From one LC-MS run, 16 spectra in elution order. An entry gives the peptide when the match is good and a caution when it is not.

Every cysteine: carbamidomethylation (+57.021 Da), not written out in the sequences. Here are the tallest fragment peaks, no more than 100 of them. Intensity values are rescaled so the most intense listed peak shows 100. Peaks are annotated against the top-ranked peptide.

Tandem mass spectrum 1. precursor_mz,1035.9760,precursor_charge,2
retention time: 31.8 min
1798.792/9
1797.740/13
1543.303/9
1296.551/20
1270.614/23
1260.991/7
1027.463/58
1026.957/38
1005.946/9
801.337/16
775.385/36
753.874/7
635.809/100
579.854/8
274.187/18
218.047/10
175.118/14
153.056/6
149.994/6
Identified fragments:
175.118	y1 +R
274.187	y2 +V
775.385	y7
1270.614	y11
635.809	y11++
801.337	b8
1296.551	b12
1797.740	b17
1026.957	p-H2O++
1027.463	p-NH3++
Peptide: GQSQTSPDHRSDTSSPEVR
Posterior probability: 60%
Alternatives: anything else 40%

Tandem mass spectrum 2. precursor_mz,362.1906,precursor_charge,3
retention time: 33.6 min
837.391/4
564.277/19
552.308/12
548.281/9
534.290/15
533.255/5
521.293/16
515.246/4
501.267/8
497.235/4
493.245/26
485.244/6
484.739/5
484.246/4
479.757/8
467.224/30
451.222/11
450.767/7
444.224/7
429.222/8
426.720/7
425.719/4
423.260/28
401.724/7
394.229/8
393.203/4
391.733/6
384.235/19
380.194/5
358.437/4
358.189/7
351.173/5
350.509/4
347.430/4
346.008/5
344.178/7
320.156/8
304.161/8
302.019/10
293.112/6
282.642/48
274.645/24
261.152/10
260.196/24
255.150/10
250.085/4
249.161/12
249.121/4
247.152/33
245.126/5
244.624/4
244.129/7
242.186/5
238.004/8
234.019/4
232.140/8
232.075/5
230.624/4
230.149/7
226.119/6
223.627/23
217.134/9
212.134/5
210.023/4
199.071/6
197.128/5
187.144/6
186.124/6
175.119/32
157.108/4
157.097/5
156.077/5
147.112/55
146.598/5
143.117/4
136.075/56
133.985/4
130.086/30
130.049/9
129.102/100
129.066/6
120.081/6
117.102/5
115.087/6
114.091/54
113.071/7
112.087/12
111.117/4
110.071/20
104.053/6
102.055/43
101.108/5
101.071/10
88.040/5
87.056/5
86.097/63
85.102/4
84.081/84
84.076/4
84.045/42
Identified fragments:
147.112	y1 +K
260.196	y2 +L
423.260	y3 +Y
212.134	y3++
230.149	b2 +TK
533.255	b5 +ESS
129.102	y1-H2O
130.086	y1-NH3
242.186	y2-H2O
534.290	y4-H2O
837.391	y7-H2O
515.246	b5-H2O
84.045	immonium E-H2O
84.081	immonium K-NH3
86.097	immonium L/I
101.108	immonium K
102.055	immonium E
136.075	immonium Y
Peptide: TKESSEYLK
Posterior probability: 98%

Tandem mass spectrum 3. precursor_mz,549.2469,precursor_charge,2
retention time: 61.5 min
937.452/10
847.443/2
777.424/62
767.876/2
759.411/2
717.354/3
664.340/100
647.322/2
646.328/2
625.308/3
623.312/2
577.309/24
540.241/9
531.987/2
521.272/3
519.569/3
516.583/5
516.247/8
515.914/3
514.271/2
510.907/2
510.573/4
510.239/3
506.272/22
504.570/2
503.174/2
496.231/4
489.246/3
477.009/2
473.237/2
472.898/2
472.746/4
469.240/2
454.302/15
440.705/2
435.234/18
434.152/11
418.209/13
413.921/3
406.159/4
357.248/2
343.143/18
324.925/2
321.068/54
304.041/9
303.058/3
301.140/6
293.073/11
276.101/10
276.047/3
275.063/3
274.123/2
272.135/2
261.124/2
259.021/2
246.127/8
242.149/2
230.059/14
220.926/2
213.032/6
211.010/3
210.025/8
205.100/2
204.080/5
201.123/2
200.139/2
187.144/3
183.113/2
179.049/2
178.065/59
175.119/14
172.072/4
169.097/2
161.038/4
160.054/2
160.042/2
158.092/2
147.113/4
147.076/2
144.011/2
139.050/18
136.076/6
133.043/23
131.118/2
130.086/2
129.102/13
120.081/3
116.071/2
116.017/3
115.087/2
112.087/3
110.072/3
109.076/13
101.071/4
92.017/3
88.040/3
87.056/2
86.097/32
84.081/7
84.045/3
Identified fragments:
175.119	y1 +R
435.234	y3 +PY
506.272	y4 +A
577.309	y5 +A
664.340	y6 +S
777.424	y7 +I
937.452	y8 +C
321.068	b2 +CC
434.152	b3 +I
158.092	y1-NH3
418.209	y3-NH3
489.246	y4-NH3
646.328	y6-H2O
759.411	y7-H2O
303.058	b2-H2O
503.174	b4-H2O
133.043	a1
293.073	a2
406.159	a3
540.241	p-H2O++
169.097	AP internal
183.113	IS-H2O internal
201.123	IS internal
246.127	CI-CO internal
261.124	PY internal
274.123	CI internal
86.097	immonium L/I
112.087	immonium R-NH3
136.076	immonium Y
Peptide: CCISAAPYR
Posterior probability: 99%

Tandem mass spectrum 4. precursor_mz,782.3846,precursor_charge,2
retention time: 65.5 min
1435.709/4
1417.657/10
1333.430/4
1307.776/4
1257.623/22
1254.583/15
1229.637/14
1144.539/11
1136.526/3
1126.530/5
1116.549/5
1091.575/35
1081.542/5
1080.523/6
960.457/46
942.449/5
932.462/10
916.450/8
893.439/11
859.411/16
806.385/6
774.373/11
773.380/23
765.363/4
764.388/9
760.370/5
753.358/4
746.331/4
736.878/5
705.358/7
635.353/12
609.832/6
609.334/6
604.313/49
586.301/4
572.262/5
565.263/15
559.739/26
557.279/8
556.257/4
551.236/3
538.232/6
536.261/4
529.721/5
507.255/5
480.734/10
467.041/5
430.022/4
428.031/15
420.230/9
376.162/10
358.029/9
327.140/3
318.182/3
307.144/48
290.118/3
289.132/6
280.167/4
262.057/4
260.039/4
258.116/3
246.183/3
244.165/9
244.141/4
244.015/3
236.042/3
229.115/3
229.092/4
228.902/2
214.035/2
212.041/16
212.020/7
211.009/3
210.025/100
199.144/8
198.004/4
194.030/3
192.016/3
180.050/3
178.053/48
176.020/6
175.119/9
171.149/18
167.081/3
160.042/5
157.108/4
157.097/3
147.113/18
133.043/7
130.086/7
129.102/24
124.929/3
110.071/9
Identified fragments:
147.113	y1 +K
307.144	y2 +C
420.230	y3 +L
507.255	y4 +S
604.313	y5 +P
705.358	y6 +T
244.141	b2 +RS
572.262	b5 +PAC
746.331	b7 +SS
859.411	b8 +L
960.457	b9 +T
480.734	b9++
1144.539	b11 +PS
1257.623	b12 +L
1417.657	b13 +C
129.102	y1-H2O
130.086	y1-NH3
289.132	y2-H2O
290.118	y2-NH3
586.301	y5-H2O
942.449	b9-H2O
1126.530	b11-H2O
932.462	a9
1116.549	a11
1229.637	a12
773.380	p-H2O++
133.043	immonium C(cam)
Peptide: RSPACSSLTPSLCK
Posterior probability: 99%

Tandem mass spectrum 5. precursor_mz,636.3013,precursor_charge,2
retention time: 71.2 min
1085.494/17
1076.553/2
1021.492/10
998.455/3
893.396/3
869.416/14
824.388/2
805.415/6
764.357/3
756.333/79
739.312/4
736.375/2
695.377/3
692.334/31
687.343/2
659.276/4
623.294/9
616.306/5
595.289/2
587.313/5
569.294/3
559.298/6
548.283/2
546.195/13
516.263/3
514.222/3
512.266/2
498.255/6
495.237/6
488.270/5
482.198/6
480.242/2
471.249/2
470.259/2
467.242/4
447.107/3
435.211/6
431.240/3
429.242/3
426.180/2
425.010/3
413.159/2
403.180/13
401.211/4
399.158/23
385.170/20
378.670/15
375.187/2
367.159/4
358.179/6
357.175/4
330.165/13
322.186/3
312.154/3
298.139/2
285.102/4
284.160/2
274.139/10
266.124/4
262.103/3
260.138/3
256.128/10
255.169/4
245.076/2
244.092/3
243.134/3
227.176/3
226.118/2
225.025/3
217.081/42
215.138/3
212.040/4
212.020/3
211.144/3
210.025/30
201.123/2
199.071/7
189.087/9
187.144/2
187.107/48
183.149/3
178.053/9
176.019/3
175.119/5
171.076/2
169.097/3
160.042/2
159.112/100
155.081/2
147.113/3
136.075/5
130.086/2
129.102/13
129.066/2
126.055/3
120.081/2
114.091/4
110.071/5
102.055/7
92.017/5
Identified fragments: none
Peptide: no peptide assigned

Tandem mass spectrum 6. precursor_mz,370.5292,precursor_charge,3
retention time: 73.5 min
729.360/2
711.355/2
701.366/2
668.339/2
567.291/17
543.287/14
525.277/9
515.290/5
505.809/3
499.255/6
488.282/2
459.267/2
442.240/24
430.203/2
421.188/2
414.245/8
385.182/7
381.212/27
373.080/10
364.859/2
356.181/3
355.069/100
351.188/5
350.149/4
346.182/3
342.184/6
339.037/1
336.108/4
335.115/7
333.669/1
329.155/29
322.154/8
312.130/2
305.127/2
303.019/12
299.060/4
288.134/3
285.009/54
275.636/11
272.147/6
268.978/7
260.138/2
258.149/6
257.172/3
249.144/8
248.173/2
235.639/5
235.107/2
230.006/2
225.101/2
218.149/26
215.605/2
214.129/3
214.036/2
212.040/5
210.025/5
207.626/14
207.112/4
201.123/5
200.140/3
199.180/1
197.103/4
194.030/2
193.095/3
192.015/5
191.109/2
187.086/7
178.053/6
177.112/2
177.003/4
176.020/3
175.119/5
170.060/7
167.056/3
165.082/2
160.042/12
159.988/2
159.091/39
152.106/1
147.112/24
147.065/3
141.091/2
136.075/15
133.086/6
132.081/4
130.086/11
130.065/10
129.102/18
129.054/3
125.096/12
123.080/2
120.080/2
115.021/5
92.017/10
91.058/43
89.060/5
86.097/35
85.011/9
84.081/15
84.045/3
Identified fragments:
147.112	y1 +K
218.149	y2 +A
381.212	y3 +Y
191.109	y3++
567.291	y4 +W
668.339	y5 +T
214.129	b2 +GR
329.155	b3 +D
165.082	b3++
442.240	b4 +L
543.287	b5 +T
272.147	b5++
729.360	b6 +W
129.102	y1-H2O
130.086	y1-NH3
200.140	y2-H2O
201.123	y2-NH3
275.636	y4-NH3++
197.103	b2-NH3
312.130	b3-NH3
525.277	b5-H2O
711.355	b6-H2O
356.181	b6-H2O++
414.245	a4
515.290	a5
701.366	a6
421.188	WYA internal
84.081	immonium K-NH3
86.097	immonium L/I
136.075	immonium Y
159.091	immonium W
Peptide: GRDLTWYAK
Posterior probability: 99%

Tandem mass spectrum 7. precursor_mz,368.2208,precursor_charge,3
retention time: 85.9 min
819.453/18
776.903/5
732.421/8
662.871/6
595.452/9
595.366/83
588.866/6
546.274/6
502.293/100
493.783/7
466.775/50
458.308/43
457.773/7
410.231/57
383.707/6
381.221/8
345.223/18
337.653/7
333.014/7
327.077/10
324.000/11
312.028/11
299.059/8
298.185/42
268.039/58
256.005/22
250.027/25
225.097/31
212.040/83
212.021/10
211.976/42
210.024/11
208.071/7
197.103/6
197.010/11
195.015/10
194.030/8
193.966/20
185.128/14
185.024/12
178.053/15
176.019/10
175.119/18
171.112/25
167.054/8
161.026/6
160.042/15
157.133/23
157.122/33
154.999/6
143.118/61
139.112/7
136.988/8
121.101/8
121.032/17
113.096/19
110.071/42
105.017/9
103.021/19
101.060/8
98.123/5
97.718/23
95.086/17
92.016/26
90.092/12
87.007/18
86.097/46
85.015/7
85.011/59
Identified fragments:
175.119	y1 +R
345.223	y3 +VA
458.308	y4 +L
595.366	y5 +H
298.185	y5++
732.421	y6 +H
819.453	y7 +S
410.231	y7++
466.775	y8++ +L
502.293	y9++ +A
171.112	b2 +VA
457.773	y8-H2O++
493.783	y9-NH3++
143.118	a2
157.133	AL-CO internal
185.128	AL internal
197.103	SH-CO internal
225.097	SH internal
86.097	immonium L/I
110.071	immonium H
Peptide: VALSHHLVAR
Posterior probability: 99%

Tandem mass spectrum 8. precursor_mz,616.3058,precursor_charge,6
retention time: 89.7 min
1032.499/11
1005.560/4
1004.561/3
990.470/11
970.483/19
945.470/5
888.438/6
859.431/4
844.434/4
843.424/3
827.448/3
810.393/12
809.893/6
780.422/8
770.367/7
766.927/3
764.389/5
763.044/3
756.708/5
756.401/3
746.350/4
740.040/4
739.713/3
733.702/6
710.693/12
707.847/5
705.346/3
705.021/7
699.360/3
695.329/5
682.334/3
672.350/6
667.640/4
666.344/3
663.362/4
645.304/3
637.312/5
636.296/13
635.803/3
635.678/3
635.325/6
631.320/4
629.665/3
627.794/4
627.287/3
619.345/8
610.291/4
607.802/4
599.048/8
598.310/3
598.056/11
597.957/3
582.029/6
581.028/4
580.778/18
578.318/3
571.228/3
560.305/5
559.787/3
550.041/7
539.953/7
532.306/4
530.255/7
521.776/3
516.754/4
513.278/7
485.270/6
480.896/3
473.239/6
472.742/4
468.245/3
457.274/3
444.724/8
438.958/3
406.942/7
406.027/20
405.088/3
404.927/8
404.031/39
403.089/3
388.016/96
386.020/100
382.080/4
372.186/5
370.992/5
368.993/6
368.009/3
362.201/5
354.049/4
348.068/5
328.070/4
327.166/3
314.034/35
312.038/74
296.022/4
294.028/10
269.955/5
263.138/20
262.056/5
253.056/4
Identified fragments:
362.201	y3 +TNK
532.306	y5 +GI
619.345	y6 +S
756.401	y7 +H
843.424	y8 +S
472.742	y9++ +T
530.255	y10++ +D
580.778	y11++ +T
695.329	y13++ +TQ
513.278	b4
699.360	b5 +W
827.448	b6 +K
521.776	b8++ +SQ
578.318	b9++ +L
663.362	b11++ +AV
780.422	b13++ +PH
629.665	b16+++ +PET
672.350	b17+++ +Q
710.693	b18+++ +D
739.713	b19+++ +S
457.274	y4-H2O
635.803	y12-H2O++
636.296	y12-NH3++
682.334	b5-NH3
Peptide: QLRDWKSQLAVPHPETQDSSTQTDTSHSGITNK
Posterior probability: 90%

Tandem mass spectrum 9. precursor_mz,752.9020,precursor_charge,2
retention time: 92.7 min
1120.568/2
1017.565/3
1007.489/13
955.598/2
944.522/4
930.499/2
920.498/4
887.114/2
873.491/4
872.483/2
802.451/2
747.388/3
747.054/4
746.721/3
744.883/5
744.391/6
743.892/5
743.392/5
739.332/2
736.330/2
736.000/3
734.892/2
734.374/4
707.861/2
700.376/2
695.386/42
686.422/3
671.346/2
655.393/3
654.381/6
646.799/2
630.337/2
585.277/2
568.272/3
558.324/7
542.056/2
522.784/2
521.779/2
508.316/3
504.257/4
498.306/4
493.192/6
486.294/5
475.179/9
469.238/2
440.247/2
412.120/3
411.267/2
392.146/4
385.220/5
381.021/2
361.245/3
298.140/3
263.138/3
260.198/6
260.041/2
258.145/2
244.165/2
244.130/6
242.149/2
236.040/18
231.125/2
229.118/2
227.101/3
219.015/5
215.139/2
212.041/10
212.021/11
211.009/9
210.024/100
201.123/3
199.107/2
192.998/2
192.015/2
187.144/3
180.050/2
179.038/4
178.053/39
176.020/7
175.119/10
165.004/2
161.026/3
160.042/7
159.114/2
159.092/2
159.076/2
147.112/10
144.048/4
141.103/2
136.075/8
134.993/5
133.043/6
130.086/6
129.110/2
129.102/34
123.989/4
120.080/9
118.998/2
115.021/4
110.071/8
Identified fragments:
175.119	y1 +R
1007.489	y9
504.257	y9++
1120.568	y10 +L
695.386	y12++ +IR
229.118	b2 +DI
385.220	b3 +R
498.306	b4 +L
920.498	b8
1017.565	b9 +P
568.272	y5-NH3
630.337	y11-NH3++
201.123	a2
743.892	p-H2O++
744.391	p-NH3++
Peptide: DIRLPPPMPPSER
Posterior probability: 98%

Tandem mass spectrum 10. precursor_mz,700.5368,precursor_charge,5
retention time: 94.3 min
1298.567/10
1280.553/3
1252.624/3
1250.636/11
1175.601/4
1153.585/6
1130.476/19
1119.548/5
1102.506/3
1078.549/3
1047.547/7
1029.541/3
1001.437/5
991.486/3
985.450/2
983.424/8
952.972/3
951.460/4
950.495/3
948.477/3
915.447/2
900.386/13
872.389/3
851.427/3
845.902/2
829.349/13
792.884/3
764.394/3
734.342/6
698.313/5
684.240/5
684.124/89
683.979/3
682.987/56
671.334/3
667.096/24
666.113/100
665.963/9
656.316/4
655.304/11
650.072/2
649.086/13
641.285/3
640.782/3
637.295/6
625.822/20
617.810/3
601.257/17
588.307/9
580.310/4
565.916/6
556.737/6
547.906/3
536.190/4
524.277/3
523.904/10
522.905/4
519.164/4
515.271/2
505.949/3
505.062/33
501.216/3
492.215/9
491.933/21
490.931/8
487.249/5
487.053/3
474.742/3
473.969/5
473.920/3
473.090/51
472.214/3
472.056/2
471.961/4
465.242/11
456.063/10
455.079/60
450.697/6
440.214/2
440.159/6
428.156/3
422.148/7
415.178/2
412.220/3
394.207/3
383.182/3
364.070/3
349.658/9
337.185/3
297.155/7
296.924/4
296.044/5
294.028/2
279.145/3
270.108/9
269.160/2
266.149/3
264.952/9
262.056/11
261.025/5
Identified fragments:
487.249	y5
671.334	y7 +PS
1153.585	y12
1250.636	y13 +P
625.822	y13++
952.972	y20++
472.214	b4
601.257	b5 +E
698.313	b6 +P
349.658	b6++
829.349	b7 +M
415.178	b7++
900.386	b8 +A
450.697	b8++
1001.437	b9 +T
501.216	b9++
1130.476	b10 +E
1298.567	b12 +PA
983.424	b9-H2O
492.215	b9-H2O++
556.737	b10-H2O++
1280.553	b12-H2O
640.782	b12-H2O++
872.389	a8
641.285	b12-H2O++ iso1
Peptide: DRAEEPMATEPAPAGAPGDLGSQPPAAKDPSPSVQG
Posterior probability: 90%

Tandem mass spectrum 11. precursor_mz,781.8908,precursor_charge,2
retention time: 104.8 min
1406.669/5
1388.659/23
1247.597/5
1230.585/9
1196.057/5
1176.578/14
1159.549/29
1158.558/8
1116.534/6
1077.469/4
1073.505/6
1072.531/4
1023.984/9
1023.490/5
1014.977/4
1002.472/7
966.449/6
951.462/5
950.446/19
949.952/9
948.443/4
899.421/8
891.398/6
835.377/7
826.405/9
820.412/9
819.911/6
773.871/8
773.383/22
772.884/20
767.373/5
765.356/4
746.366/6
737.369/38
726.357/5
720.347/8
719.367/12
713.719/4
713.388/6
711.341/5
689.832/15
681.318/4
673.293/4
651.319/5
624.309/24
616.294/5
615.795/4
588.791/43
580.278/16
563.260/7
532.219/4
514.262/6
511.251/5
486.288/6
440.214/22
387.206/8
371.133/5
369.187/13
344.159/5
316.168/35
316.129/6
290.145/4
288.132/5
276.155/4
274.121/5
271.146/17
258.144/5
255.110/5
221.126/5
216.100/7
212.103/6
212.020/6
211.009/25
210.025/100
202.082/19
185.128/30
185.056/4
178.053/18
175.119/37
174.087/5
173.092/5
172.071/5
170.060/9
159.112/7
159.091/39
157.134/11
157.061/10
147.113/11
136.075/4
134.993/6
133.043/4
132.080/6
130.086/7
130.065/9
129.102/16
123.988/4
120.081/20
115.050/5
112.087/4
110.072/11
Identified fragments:
175.119	y1 +R
290.145	y2 +D
737.369	y6
1176.578	y10
588.791	y10++
1247.597	y11 +A
624.309	y11++
689.832	y12++ +M
746.366	y13++ +L
185.128	b2 +AL
316.168	b3 +M
387.206	b4 +A
826.405	b8
1388.659	b13
720.347	y6-NH3
835.377	y7-NH3
948.443	y8-NH3
1158.558	y10-H2O
1159.549	y10-NH3
580.278	y10-NH3++
1230.585	y11-NH3
615.795	y11-NH3++
681.318	y12-NH3++
157.134	a2
772.884	p-H2O++
773.383	p-NH3++
212.103	PN internal
440.214	PNLD internal
112.087	immonium R-NH3
120.081	immonium F
616.294	y11-NH3++ iso1
Peptide: ALMAPNLDSFGRDR
Posterior probability: 99%

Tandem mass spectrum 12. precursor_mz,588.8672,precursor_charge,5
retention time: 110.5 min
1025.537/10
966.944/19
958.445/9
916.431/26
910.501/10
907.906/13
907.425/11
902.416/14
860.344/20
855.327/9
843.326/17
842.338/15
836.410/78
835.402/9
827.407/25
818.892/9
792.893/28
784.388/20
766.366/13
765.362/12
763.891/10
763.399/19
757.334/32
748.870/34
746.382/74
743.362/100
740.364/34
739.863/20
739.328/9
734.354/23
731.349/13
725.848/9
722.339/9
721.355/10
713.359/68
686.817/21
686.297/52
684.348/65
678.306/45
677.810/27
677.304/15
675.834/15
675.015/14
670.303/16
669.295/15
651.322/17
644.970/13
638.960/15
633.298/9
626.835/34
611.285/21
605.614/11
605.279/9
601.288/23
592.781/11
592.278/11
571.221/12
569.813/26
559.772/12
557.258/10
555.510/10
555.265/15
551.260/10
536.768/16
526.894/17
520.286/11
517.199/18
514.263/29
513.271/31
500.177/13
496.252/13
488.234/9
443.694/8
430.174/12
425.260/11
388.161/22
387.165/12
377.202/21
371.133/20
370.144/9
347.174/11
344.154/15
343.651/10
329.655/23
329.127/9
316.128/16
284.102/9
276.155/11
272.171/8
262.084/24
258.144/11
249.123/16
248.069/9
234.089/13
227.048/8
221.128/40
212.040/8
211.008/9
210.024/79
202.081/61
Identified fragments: none
Peptide: no reliable match

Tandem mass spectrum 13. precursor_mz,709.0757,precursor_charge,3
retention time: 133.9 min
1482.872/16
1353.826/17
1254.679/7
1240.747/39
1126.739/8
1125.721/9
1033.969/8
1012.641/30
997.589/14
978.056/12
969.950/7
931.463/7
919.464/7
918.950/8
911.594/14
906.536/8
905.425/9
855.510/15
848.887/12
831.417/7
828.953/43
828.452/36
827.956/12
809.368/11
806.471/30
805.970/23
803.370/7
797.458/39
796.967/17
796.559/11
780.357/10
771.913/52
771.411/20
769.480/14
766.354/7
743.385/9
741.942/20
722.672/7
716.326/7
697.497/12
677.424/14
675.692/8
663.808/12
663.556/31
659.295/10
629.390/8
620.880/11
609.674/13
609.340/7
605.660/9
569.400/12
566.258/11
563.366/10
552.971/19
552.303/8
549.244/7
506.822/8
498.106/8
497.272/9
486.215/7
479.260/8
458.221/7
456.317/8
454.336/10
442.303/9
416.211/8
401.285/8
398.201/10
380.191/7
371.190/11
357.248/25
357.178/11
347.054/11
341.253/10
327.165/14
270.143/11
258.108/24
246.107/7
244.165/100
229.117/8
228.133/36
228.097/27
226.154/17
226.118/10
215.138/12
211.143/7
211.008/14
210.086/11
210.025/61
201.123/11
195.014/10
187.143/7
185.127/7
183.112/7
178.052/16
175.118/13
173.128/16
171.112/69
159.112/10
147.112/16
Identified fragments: none
Peptide: unassigned

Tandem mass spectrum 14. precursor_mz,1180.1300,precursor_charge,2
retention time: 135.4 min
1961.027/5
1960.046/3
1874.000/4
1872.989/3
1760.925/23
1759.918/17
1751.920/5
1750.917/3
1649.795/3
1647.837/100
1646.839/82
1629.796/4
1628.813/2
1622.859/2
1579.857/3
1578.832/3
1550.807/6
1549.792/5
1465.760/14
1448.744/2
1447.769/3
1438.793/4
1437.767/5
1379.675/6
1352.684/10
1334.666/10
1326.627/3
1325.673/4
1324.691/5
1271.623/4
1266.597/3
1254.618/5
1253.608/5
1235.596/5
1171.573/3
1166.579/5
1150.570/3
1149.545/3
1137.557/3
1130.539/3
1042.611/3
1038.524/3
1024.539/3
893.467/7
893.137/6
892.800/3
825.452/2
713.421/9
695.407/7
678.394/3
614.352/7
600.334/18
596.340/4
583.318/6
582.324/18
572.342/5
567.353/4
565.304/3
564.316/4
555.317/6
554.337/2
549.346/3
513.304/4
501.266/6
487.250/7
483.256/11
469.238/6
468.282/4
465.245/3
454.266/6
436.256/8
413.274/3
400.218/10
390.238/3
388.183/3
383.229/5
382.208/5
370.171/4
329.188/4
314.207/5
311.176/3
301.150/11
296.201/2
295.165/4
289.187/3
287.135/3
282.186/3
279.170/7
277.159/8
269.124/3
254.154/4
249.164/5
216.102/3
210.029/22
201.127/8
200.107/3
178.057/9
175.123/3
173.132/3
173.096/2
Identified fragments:
390.238	y4
1646.839	y15
1759.918	y16 +L
1872.989	y17 +L
1960.046	y18 +S
400.218	b4
487.250	b5 +S
600.334	b6 +L
713.421	b7 +L
501.266	y5-H2O
614.352	y6-H2O
1628.813	y15-H2O
1629.796	y15-NH3
382.208	b4-H2O
469.238	b5-H2O
582.324	b6-H2O
583.318	b6-NH3
695.407	b7-H2O
572.342	a6
314.207	SLL internal
1647.837	y15 iso1
1760.925	y16 iso1
1874.000	y17 iso1
Peptide: AQVTSLLGELQESQSRLEAATK
Posterior probability: 60%
Alternatives: anything else 40%

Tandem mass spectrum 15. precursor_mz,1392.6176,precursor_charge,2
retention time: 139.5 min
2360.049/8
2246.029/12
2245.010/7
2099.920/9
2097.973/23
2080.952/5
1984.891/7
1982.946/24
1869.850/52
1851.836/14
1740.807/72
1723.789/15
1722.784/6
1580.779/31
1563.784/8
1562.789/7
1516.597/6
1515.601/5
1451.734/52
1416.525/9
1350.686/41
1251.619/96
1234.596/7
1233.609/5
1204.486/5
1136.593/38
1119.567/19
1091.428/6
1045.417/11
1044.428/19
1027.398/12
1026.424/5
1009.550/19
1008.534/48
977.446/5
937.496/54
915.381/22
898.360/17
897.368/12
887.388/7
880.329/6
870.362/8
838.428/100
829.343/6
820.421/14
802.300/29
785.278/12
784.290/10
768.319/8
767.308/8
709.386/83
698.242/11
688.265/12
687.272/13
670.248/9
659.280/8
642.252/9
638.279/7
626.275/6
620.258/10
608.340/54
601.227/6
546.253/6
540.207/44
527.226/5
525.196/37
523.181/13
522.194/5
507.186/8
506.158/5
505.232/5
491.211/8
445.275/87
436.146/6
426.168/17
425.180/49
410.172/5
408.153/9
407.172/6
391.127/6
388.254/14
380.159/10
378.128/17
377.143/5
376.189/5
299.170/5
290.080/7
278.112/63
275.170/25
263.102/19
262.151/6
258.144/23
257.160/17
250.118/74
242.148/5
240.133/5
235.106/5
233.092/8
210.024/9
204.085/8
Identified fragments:
275.170	y2 +QK
388.254	y3 +L
445.275	y4 +G
608.340	y5 +Y
709.386	y6 +T
838.428	y7 +E
937.496	y8 +V
1008.534	y9 +A
1136.593	y10 +Q
1251.619	y11 +D
1350.686	y12 +V
1451.734	y13 +T
1580.779	y14 +E
1740.807	y15 +C
1869.850	y16 +E
1982.946	y17 +L
2097.973	y18 +D
2245.010	y19 +F
2360.049	y20 +D
278.112	b2 +NY
425.180	b3 +F
540.207	b4 +D
687.272	b5 +F
802.300	b6 +D
915.381	b7 +L
1044.428	b8 +E
257.160	y2-H2O
258.144	y2-NH3
820.421	y7-H2O
1119.567	y10-NH3
1233.609	y11-H2O
1234.596	y11-NH3
1722.784	y15-H2O
1723.789	y15-NH3
1851.836	y16-H2O
407.172	b3-H2O
408.153	b3-NH3
522.194	b4-H2O
523.181	b4-NH3
670.248	b5-NH3
784.290	b6-H2O
785.278	b6-NH3
897.368	b7-H2O
898.360	b7-NH3
1026.424	b8-H2O
1027.398	b8-NH3
1416.525	b11-H2O
1515.601	b12-H2O
1516.597	b12-NH3
250.118	a2
659.280	a5
887.388	a7
235.106	FD-CO internal
242.148	LQ internal
263.102	FD internal
290.080	EC internal
299.170	QAV internal
378.128	DFD internal
391.127	CET internal
410.172	FDF internal
491.211	DFDL internal
505.232	FDLE internal
525.196	FDFD internal
2246.029	y19 iso1
Peptide: NYFDFDLECETVDQAVETYGLQK
Posterior probability: 99%

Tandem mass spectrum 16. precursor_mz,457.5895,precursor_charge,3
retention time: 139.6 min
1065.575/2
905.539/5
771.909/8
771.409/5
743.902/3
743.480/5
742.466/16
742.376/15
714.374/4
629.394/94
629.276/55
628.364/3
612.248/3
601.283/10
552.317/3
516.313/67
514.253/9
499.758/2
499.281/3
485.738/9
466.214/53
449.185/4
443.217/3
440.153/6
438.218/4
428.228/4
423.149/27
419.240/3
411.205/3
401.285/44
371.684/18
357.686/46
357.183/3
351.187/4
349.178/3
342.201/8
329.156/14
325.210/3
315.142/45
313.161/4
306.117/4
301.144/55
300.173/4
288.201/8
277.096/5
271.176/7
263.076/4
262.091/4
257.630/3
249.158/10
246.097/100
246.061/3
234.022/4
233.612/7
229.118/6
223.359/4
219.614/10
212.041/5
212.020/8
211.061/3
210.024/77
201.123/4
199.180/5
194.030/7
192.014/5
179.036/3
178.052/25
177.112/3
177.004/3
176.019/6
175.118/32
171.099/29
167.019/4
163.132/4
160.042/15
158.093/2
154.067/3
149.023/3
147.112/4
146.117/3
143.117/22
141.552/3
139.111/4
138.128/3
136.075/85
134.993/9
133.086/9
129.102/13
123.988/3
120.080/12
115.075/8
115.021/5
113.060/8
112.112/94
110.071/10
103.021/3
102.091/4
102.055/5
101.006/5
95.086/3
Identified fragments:
147.112	y1 +K
516.313	y5
629.394	y6 +I
629.276	b5
129.102	y1-H2O
499.281	y5-NH3
612.248	b5-NH3
102.055	a1
601.283	a5
Peptide: EEIEQLIVVGNK
Posterior probability: 85%
Alternatives: anything else 15%

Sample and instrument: Organisms in this study: Homo sapiens and Mus musculus. Protease: trypsin. The data come from Q Exactive.